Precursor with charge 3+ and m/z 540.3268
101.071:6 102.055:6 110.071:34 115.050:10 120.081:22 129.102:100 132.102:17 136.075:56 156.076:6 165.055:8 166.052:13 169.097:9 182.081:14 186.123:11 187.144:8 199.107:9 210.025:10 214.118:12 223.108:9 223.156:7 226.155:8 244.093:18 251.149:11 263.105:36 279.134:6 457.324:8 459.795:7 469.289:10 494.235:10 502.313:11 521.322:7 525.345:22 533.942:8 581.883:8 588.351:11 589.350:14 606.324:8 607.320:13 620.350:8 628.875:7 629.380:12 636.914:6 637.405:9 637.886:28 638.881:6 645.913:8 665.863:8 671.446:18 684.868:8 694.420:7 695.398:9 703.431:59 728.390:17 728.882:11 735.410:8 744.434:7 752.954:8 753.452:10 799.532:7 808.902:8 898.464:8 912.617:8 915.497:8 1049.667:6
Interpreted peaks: y(12)++ at 703.43; imm. H at 110.07; y(9)++ at 525.35; y(6)+ at 671.45; y(1)+ at 132.10; b(3)+ at 214.12; y(13)+++ at 502.31; a(3)+ at 186.12; y(13)++ isotope at 753.45; b(2)+ at 115.05; y(12)+++ at 469.29; int(DQIH) at 494.24; y(11)-NH3++ at 637.41; y(11)++ at 645.91; y(10)++ at 581.88; y(13)++ at 752.95; y(8)+ at 912.62; y(7)+ at 799.53; y(12)-H2O++ at 694.42; b(14)++ at 744.43; imm. Q at 101.07; y(11)-H2O++ at 636.91; y(9)+ at 1049.67
Proposed sequence: GGVDQIHIKPKSKVL
Probability: 99%
Formula: C73H127N21O20
Precursor error: +1.2 ppm
Explained intensity: 35%
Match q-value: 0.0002
Source protein: RNA 2'-O-methyltransferase FBLL1 (FBLL1, A6NHQ2)
Neutral mass: 1617.959 Da

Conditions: The sample comes from Homo sapiens. The sample: material: prefrontal cortex, sarkosyl-insoluble filament extract; clinical group: FTLD-TDP type C; extract: sarkosyl-insoluble, chymotrypsin digest; fraction: 4. The proteins had been digested by chymotrypsin. Instrument and fragmentation method: Q Exactive Plus, HCD.